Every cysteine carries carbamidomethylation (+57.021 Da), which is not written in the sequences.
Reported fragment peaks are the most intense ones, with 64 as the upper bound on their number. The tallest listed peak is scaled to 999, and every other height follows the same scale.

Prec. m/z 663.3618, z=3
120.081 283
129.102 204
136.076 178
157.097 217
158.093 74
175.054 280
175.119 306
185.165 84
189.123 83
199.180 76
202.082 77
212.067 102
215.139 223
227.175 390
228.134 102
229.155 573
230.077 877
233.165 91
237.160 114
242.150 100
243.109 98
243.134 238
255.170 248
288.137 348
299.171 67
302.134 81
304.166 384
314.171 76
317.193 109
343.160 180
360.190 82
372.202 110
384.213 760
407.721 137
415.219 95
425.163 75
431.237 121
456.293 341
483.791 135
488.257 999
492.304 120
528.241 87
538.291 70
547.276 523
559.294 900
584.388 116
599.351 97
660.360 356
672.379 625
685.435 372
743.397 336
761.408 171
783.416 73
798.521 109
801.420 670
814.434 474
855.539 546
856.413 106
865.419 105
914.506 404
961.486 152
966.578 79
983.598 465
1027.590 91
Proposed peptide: [Acetyl]-VLEYLTAEILELAGNAAR - almost certain
Chemical formula: C89H146N22O29
Bonds covered: 14 of 17
Measured neutral mass: 1987.064 Da
Order taken from the database: V1-L2, A7-E8
Ion assignments: 136.076 = Y immonium | 158.093 = y1-NH3 | 175.119 = y1 | 215.139 = internal LT | 227.175 = a2 | 237.160 = b2-H2O | 242.150 = internal LAG | 243.109 = internal AGN | 243.134 = internal LE | 255.170 = b2 | 302.134 = internal TAE | 314.171 = internal AEI | 317.193 = y3 | 384.213 = b3 | 415.219 = internal LTAE | 431.237 = y4 | 488.257 = y5 | 547.276 = b4 | 559.294 = y6 | 660.360 = b5 | 672.379 = y7 | 743.397 = b6-H2O | 761.408 = b6 | 783.416 = y8-H2O | 801.420 = y8 | 814.434 = b7-H2O | 914.506 = y9 | 961.486 = b8 | 1027.590 = y10

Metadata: Sample organism: Homo sapiens. Method used for fragmentation: HCD.